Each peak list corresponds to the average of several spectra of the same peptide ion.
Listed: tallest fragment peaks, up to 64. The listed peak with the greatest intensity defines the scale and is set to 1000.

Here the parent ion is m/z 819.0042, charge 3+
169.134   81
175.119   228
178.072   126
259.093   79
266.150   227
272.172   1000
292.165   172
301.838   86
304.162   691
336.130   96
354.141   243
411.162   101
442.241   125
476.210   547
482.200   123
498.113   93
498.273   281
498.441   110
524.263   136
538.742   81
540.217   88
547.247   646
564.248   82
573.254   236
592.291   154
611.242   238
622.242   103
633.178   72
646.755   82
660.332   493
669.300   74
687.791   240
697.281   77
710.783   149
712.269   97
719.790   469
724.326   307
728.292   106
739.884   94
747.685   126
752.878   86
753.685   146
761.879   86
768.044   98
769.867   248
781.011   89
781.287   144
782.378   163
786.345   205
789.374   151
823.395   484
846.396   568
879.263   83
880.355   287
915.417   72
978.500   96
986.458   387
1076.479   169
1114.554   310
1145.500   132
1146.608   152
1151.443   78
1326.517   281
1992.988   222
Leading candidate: TDHGAEIVYKS(+79.97)PVVS(+79.97)GDTS(+79.97)PR [probable]; TDHGAEIVYKS(+79.97)PVVS(+79.97)GDT(+79.97)SPR [unlikely]
Formula: C95H154N27O43P3
Calculated mass: 2453.9907 Da
Explained intensity: 39%
Bonds covered: 13 of 20
Order taken from the database: T1-H3, S11-V14, G16-D17, T18-S19
Ion assignments (first sequence): [(175.12, "y1"), (272.17, "y2"), (336.13, "b3-H2O"), (354.14, "b3"), (411.16, "b4"), (442.24, "y4-H3PO4"), (482.20, "b5"), (538.74, "y10-H3PO4++"), (540.22, "y4"), (592.29, "b11-H3PO4++"), (611.24, "b6"), (622.24, "y11-H3PO4++"), (712.27, "y6"), (724.33, "b7"), (739.88, "b14-H3PO4++"), (781.29, "y7-H3PO4"), (786.35, "precursor-H3PO4+++"), (823.40, "b8"), (879.26, "y7"), (880.36, "y8-H3PO4"), (986.46, "b9"), (1076.48, "y10-H3PO4"), (1114.55, "b10")]

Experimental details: The sample was sourced from Escherichia coli. Fragmentation by HCD.